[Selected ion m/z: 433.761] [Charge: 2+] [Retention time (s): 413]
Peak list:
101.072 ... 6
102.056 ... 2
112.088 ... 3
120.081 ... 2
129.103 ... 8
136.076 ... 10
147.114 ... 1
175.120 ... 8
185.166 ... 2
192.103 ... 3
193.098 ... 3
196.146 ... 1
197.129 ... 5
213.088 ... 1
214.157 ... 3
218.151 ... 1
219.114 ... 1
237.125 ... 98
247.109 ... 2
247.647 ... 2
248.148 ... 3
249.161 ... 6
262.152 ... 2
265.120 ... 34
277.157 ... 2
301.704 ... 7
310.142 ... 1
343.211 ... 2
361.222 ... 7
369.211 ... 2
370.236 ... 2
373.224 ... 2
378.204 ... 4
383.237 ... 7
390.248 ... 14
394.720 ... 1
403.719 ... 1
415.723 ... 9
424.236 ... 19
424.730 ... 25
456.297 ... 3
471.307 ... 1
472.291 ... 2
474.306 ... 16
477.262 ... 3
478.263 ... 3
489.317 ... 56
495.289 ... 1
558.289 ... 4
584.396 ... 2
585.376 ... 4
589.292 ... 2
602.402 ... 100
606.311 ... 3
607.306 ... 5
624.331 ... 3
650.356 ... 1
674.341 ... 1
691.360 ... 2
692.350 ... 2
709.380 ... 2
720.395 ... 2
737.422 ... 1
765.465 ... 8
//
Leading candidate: TYIVSRK, 0.99
Elemental formula: C39H67N11O11 | Calculated mass: 865.5022 Da | Bond coverage: 5 of 6 | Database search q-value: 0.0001 | Source protein: CO-methylating acetyl-CoA synthase (DEACI_1304, A0A8S0WGF2) | Organism: Acididesulfobacillus acetoxydans
Fragment annotation: imm. R-NH3 = 112.09; y1-H2O = 129.10; imm. Y = 136.08; y1 = 147.11; a2 = 237.13; b2-H2O = 247.11; YI-CO internal = 249.16; b2 = 265.12; YI internal = 277.16; y5^2+ = 301.70; VSR internal = 343.21; y3-NH3 = 373.22; b3 = 378.20; y6^2+ = 383.24; y3 = 390.25; IVSR internal = 456.30; y4-H2O = 471.31; y4-NH3 = 472.29; y4 = 489.32; y5-H2O = 584.40; y5-NH3 = 585.38; y5 = 602.40; y6 = 765.47

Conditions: Species: Acididesulfobacillus acetoxydans. Recorded for this sample: strain: DSM 29876; material: cells; medium: anoxic basal medium with glycerol and yeast extract; time: mid-exponential phase; treatment: sulfate as electron acceptor (20 mM sulfate). The digesting enzyme was trypsin. MS2 spectra: HCD, acquired on Orbitrap Exploris 480.